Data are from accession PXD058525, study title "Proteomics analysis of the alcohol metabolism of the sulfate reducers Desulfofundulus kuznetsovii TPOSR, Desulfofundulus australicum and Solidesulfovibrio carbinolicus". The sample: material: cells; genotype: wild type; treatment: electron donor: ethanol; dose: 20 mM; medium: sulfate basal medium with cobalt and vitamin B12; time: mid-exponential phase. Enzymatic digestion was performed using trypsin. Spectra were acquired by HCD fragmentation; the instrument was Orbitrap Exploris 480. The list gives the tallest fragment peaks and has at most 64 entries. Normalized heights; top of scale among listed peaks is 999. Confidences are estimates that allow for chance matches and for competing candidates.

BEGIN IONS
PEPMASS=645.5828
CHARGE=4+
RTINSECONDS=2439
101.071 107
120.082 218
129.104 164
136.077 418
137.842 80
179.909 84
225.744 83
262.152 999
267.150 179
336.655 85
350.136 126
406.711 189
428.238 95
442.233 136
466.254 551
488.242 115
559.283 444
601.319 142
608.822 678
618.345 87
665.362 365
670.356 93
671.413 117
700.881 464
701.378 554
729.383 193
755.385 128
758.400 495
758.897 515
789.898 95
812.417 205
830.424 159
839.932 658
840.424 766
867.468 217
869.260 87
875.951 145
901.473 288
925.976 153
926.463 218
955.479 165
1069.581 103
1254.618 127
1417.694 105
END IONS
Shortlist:
1) KTEELQTAYDALVADLRGEVDSR	99%
Precursor mass error: +5.7 ppm; Intensity explained: 70%; Backbone bonds with an ion: 12 of 22; Protein: Flagellar motor protein MotB (C3Y92_18485, A0A4P6HPA4); Neutral mass: 2578.302 Da; Order taken from the database: K1-E4, A14-D15, L16-D21, S22-R23
Peak assignments:
y2 262.152
y8++ 466.254
y10++ 559.283
y11++ 608.822
y12++ 665.362
y13++ 700.881
y14++ 758.400
y15++ 839.932
y17++ 925.976
b4 488.242
b5 601.319
b6 729.383
b7 830.424
b8 901.473
b7-H2O 812.417
b7-H2O++ 406.711
b8-H2O++ 442.233
b14-NH3++ 758.897
internal AYD 350.136
Imm-Q 101.071
Imm-Y 136.077
y13++ M+1 701.378